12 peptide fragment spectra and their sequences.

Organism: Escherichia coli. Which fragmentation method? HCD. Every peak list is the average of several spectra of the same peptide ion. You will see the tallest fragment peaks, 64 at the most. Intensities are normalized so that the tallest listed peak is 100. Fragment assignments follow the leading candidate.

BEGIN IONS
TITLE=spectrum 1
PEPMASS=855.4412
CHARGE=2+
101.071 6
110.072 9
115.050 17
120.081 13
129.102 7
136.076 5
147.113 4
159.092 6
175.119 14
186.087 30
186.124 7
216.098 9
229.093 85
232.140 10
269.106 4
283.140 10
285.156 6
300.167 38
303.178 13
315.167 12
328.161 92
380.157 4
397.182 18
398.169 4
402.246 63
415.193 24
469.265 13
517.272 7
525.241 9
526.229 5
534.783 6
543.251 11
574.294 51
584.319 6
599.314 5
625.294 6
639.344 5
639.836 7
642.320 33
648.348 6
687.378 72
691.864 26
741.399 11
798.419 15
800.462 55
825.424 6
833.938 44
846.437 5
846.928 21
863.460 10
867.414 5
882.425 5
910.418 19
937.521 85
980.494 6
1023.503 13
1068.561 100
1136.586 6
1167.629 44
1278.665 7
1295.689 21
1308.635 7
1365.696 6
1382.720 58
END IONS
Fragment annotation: y1 (175.119), y2 (232.140), y3 (303.178), y4 (402.246), y5 (517.272), y6 (574.294), y7 (687.378), y8 (800.462), y9 (937.521), y9++ (469.265), y10 (1068.561), y10++ (534.783), y11 (1167.629), y11++ (584.319), y12 (1295.689), y12++ (648.348), y13 (1382.720), y13++ (691.864), y14++ (741.399), y15++ (798.419), b1 (115.050), b2 (229.093), b3 (328.161), b4 (415.193), b5 (543.251), b6 (642.320), b8 (910.418), b9 (1023.503), b10 (1136.586), b12 (1308.635), y12-NH3 (1278.665), y12-H2O++ (639.344), y12-NH3++ (639.836), y13-NH3 (1365.696), b4-H2O (397.182), b4-NH3 (398.169), b5-H2O (525.241), b5-NH3 (526.229), b6-NH3 (625.294), a3 (300.167), a8 (882.425), p-H2O++ (846.437), p-NH3++ (846.928), internal SQ (216.098), internal MH (269.106), internal VSQ (315.167), immonium Q (101.071), immonium H (110.072)
Peptide call: [Carbamyl]-ANVSQVMHIIGDVAGR (firm)

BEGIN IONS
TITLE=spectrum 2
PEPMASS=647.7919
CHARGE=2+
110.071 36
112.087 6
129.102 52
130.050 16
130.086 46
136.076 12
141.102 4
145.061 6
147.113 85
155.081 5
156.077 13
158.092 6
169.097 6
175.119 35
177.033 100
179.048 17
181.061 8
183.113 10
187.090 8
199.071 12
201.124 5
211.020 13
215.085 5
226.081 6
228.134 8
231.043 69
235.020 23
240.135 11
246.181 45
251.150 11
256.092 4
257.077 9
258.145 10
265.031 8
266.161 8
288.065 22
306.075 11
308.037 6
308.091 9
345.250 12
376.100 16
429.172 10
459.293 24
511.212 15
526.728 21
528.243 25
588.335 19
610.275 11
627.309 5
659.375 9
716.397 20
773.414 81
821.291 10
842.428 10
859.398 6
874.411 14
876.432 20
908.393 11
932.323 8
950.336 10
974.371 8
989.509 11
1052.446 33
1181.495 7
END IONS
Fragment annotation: y1 (147.113), y2 (246.181), y3 (345.250), y4 (459.293), y5 (588.335), y6 (659.375), y7 (716.397), y8 (773.414), y9 (1181.495), b7 (950.336), y1-H2O (129.102), y1-NH3 (130.086), b7-H2O (932.323)
Peptide call: IC[Glutathione]GGAENVVK (firm)

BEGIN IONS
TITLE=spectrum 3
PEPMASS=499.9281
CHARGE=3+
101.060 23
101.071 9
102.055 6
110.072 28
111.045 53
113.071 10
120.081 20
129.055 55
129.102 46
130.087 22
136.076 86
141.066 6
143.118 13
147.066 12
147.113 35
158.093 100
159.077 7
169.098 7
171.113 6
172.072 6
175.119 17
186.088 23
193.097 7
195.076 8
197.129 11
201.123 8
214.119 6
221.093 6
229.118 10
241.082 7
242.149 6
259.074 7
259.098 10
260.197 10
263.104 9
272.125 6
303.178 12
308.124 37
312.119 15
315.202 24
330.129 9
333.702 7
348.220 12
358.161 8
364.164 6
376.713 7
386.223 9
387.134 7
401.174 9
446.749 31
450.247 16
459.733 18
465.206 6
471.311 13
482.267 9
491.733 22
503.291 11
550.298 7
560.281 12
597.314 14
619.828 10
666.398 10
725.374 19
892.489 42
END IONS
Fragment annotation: y1 (147.113), y3 (315.202), y6 (666.398), y6++ (333.702), y8 (892.489), y8++ (446.749), y9++ (503.291), y1-H2O (129.102), y1-NH3 (130.087), y2-NH3 (201.123), a2 (101.071), internal PEH (364.164), internal PEHT (465.206), immonium E (102.055), immonium H (110.072), immonium Y (136.076)
Peptide call: GAS[Carbamidomethyl]GYLPEHTLPAK (good)

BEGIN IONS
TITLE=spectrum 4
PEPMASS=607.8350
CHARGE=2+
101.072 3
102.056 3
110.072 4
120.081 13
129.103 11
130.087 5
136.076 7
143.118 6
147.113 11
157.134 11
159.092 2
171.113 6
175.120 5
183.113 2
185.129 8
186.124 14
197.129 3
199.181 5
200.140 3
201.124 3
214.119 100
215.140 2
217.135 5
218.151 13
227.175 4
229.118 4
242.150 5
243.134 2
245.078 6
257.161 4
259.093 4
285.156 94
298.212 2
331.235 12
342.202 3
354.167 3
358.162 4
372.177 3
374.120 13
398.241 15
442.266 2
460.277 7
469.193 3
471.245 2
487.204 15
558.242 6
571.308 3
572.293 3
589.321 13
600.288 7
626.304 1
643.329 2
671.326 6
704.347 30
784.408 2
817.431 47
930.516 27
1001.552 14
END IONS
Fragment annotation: y1 (147.113), y2 (218.151), y3 (331.235), y4 (460.277), y5 (589.321), y6 (704.347), y7 (817.431), y8 (930.516), y9 (1001.552), b2 (214.119), b3 (285.156), b4 (398.241), y1-H2O (129.103), y1-NH3 (130.087), y2-H2O (200.140), y2-NH3 (201.124), y4-H2O (442.266), y5-H2O (571.308), y5-NH3 (572.293), a2 (186.124), a3 (257.161), internal LA-CO (157.134), internal LA (185.129), internal LL-CO (199.181), internal EL-CO (215.140), internal LL (227.175), internal LD (229.118), internal EL (243.134), internal DE (245.078), internal EE (259.093), internal LAL (298.212), internal LLD (342.202), internal EEL-H2O (354.167), internal LDE (358.162), internal EEL (372.177), internal DEE (374.120), internal LLDE (471.245), internal LDEE (487.204), immonium E (102.056)
Peptide call: [Carbamyl]-GLALLDEELAK (firm)

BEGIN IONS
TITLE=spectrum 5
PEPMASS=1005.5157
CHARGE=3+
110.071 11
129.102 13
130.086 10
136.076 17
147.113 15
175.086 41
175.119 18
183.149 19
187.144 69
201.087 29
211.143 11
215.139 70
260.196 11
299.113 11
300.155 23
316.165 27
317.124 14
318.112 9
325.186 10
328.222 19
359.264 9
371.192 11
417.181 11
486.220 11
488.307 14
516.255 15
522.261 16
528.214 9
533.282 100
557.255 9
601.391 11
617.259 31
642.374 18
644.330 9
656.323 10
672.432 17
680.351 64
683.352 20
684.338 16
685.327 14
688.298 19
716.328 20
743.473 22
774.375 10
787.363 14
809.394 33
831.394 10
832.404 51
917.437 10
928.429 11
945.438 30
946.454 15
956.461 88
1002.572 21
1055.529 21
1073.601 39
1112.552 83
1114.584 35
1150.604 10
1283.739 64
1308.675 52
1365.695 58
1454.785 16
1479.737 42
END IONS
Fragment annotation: y1 (147.113), y2 (260.196), y3 (359.264), y4 (488.307), y5 (601.391), y6 (672.432), y9 (1002.572), y10 (1073.601), y12 (1283.739), y12++ (642.374), y23++ (1114.584), b1 (201.087), b2 (300.155), b5 (617.259), b6 (716.328), b7 (787.363), y1-H2O (129.102), y1-NH3 (130.086), b4-H2O (528.214), internal MDA (318.112), internal NPI (325.186), internal VMDA (417.181), immonium Y (136.076)
Peptide call: [Propionamide]-EVMDAVAPGGLGGTYAGNPIAC[Carbamidomethyl]VAALEVLK (firm)

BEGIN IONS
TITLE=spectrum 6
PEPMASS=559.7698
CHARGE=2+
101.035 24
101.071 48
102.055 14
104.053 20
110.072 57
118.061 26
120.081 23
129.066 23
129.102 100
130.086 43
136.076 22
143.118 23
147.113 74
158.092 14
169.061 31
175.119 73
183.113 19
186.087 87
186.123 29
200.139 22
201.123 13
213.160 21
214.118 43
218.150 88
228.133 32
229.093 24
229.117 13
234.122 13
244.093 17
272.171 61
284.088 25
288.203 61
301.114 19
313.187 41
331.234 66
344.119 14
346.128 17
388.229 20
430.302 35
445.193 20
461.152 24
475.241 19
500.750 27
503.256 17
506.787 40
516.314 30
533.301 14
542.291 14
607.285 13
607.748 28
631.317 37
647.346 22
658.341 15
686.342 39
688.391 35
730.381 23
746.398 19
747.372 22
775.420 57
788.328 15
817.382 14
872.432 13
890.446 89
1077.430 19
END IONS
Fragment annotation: y1 (147.113), y2 (218.150), y3 (331.234), y4 (430.302), y6 (688.391), y7 (775.420), y8 (890.446), b1 (101.035), b2 (229.093), b3 (344.119), y1-H2O (129.102), y1-NH3 (130.086), y2-H2O (200.139), y2-NH3 (201.123), y8-H2O (872.432), y9-H2O++ (500.750), internal SEE (346.128), internal SEEV (445.193), internal DSEE (461.152), immonium Q (101.071), immonium E (102.055)
Peptide call: [Carbamyl]-GQDSEEVIAK (firm)

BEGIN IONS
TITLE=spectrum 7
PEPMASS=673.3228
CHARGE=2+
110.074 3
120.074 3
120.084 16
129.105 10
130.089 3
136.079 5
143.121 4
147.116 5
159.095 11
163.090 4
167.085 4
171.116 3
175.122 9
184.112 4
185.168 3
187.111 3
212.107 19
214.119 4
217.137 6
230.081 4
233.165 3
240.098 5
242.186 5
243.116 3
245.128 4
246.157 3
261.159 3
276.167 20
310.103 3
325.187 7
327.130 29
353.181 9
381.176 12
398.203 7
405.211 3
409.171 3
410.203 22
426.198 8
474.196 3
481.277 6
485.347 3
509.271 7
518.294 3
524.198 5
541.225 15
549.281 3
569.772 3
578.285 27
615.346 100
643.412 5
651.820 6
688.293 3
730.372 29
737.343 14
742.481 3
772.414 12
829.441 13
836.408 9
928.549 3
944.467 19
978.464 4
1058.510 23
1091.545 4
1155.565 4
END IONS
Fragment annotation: y2 (276.167), y3 (405.211), y4 (518.294), y5 (615.346), y6 (730.372), y7 (829.441), y8 (944.467), y9 (1058.510), y10 (1155.565), y10++ (578.285), y10-NH3++ (569.772), internal PN-CO (184.112), internal PN (212.107), internal ND (230.081), internal PND (327.130), internal PNDV (426.198), internal PNDVD (541.225)
Peptide call: [Carbamyl]-FPNDVDPIETR (firm)

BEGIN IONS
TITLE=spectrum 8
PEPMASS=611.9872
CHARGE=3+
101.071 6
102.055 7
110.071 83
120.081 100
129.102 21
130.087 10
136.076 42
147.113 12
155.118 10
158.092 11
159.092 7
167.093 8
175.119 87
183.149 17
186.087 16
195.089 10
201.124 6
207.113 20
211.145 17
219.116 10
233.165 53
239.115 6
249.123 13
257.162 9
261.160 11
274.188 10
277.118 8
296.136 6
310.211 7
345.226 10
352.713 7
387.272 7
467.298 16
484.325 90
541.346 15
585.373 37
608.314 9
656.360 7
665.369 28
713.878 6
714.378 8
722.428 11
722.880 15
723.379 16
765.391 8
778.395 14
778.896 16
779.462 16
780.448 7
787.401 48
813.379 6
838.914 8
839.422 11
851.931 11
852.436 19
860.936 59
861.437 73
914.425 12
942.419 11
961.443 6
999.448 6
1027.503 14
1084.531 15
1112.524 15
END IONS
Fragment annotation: y1 (175.119), y2 (274.188), y3 (387.272), y4 (484.325), y5 (585.373), y6 (722.428), y13++ (722.880), y14++ (787.401), y15++ (860.936), b2 (261.160), b8 (942.419), b10 (1112.524), y1-NH3 (158.092), y2-NH3 (257.162), y4-NH3 (467.298), y6-H2O++ (352.713), y13-H2O++ (713.878), y14-H2O++ (778.395), y15-H2O++ (851.931), a2 (233.165), a8 (914.425), a10 (1084.531), internal GH-CO (167.093), internal PL-CO (183.149), internal GH (195.089), internal SL (201.124), internal PL (211.145), internal HT (239.115), internal FE-CO (249.123), internal FE (277.118), internal GHT (296.136), internal PLV (310.211), immonium E (102.055), immonium H (110.071), immonium F (120.081), y13-H2O++ iso1 (714.378), y13++ iso1 (723.379), y14-H2O++ iso1 (778.896), y15-H2O++ iso1 (852.436), y15++ iso1 (861.437)
Peptide call: IFEDNSLTIGHTPLVR with a sodium ion in place of a proton (+21.982 Da) (unlocalised) (firm)

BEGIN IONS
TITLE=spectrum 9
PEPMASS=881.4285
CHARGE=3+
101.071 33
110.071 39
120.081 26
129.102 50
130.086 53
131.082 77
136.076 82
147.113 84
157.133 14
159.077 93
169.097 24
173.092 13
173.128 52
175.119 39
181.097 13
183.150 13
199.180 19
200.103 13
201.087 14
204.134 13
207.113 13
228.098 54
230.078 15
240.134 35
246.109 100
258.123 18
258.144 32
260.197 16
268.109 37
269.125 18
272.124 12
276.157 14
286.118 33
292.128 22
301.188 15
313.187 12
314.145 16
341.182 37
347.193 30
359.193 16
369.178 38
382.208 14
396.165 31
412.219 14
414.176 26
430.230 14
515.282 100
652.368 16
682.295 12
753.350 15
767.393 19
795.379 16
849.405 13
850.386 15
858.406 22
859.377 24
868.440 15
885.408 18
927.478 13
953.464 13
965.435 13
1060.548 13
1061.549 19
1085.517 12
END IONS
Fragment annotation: y1 (147.113), y2 (276.157), y3 (347.193), y5 (515.282), y5++ (258.144), y9 (965.435), b2 (159.077), b3 (246.109), b4 (359.193), b5 (430.230), y1-H2O (129.102), y1-NH3 (130.086), b3-H2O (228.098), b4-H2O (341.182), b5-H2O (412.219), a2 (131.082), internal PA (169.097), internal TA (173.092), internal AE (201.087), internal PAA (240.134), internal AAE (272.124), internal YQ (292.128), internal QNA (314.145), internal PAAE (369.178), immonium Q (101.071), immonium Y (136.076)
Peptide call: SASLAYQNAVTAVSEGKPDSIPAAEK, carrying a potassium ion in place of a proton (+37.956 Da) at an undetermined site (good)

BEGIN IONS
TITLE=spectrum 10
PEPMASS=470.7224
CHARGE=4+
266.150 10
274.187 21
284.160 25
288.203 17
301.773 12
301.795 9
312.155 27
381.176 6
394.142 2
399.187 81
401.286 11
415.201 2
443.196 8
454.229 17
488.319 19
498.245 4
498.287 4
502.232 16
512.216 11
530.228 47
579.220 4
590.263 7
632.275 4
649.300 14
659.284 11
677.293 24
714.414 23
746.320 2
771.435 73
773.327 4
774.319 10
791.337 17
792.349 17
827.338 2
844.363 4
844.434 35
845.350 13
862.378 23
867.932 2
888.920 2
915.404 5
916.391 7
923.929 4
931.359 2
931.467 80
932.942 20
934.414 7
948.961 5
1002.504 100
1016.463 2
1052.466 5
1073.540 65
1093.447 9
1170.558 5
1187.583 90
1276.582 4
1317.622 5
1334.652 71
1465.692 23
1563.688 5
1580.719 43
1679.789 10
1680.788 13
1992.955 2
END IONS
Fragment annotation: y2 (288.203), y3 (401.286), y4 (488.319), b3 (284.160), b4 (399.187), b5 (530.228), b6 (677.293), b7 (791.337), b8 (862.378), b10 (1093.447), b3-H2O (266.150), b4-H2O (381.176), b5-H2O (512.216), b6-H2O (659.284), b7-H2O (773.327), b7-NH3 (774.319), b8-H2O (844.363), b8-NH3 (845.350), b9-H2O (915.404), b9-NH3 (916.391), a5 (502.232), a6 (649.300), internal PVD (312.155), internal DMF (394.142), internal PVDM (443.196), internal PVDMF (590.263), b7 iso1 (792.349)
Peptide call: SPVDMFNAAC[Carbamidomethyl]GP[Oxidation]ESLIR (firm)

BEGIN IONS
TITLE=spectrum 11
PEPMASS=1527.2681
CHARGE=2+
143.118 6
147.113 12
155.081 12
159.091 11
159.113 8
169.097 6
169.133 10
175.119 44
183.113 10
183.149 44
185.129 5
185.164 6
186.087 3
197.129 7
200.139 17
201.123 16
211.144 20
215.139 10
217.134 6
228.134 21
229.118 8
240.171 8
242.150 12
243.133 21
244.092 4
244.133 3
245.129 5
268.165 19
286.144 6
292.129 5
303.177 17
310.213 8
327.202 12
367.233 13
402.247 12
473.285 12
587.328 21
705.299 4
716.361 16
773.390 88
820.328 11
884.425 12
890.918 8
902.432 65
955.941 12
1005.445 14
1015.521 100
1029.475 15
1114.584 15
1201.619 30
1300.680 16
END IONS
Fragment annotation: y1 (175.119), y2 (303.177), y3 (402.247), y4 (473.285), y5 (587.328), y6 (716.361), y7 (773.390), y8 (902.432), y9 (1015.521), y10 (1114.584), y11 (1201.619), y12 (1300.680), b2 (245.129), y8-H2O (884.425), a2 (217.134), internal GP (155.081), internal PI-CO (183.149), internal NA (186.087), internal VQ-CO (200.139), internal VE-CO (201.123), internal PI (211.144), internal LE-CO (215.139), internal VQ (228.134), internal VE (229.118), internal LE (243.133), internal EN (244.092), internal GPI (268.165), internal DGL (286.144), internal PIV (310.213), internal GPIV (367.233), internal LE iso1 (244.133)
Peptide call: PFFDGLVEFM[Oxidation]TSGPIVVSVLEGENAVQR (good)

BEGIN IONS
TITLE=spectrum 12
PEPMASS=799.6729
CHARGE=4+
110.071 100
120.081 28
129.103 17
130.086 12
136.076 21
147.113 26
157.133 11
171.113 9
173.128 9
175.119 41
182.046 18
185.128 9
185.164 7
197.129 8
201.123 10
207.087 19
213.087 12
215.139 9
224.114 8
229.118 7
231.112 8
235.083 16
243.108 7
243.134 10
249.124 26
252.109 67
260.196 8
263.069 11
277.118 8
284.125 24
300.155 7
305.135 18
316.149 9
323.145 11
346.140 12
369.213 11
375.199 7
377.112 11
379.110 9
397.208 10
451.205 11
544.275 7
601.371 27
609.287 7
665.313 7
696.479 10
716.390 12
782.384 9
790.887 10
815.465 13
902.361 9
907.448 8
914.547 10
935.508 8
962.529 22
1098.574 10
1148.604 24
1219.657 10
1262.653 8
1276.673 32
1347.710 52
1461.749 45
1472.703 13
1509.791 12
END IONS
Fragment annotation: y1 (175.119), y3 (375.199), y5 (601.371), y6 (716.390), y7 (815.465), y8 (962.529), y9 (1148.604), y10 (1219.657), y11 (1276.673), y12 (1347.710), y13 (1461.749), internal LA-CO (157.133), internal GL (171.113), internal LA (185.128), internal DL-CO (201.123), internal HN-CO (224.114), internal DL (229.118), internal NAG (243.108), internal HN (252.109), internal HNA (323.145), immonium H (110.071), immonium F (120.081), immonium Y (136.076)
Peptide call: LIVGLANPGAEYAATRHNAGAWFVDLLAER (good)